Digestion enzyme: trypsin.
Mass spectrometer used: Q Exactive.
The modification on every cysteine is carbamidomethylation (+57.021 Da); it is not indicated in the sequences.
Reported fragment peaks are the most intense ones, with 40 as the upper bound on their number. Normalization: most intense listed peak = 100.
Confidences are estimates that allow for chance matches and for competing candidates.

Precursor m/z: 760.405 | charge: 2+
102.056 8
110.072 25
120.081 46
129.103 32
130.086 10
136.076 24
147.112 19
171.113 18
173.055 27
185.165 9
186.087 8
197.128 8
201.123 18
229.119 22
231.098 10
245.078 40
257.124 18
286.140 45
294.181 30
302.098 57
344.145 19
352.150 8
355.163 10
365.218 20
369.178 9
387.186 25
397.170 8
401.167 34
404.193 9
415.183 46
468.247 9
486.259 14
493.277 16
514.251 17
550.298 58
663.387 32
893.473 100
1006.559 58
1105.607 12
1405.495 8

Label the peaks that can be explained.
y1 +K	147.112
y2 +F	294.181
y3 +A	365.218
y5 +GA	493.277
y6 +G	550.298
y7 +I	663.387
y9 +TE	893.473
y10 +I	1006.559
b2 +IG	171.113
b3 +D	286.140
b4 +E	415.183
b5 +V	514.251
y1-H2O	129.103
y1-NH3	130.086
b4-H2O	397.170
a4	387.186
a5	486.259
GD internal	173.055
GGA internal	186.087
EV-CO internal	201.123
EV internal	229.119
TE internal	231.098
DE internal	245.078
GGAA internal	257.124
GDE internal	302.098
DEV internal	344.145
GDEV internal	401.167
immonium E	102.056
immonium F	120.081

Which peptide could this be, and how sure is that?
IGDEVITEIGGAAFK
P(correct): 0.99
Other candidates: n/a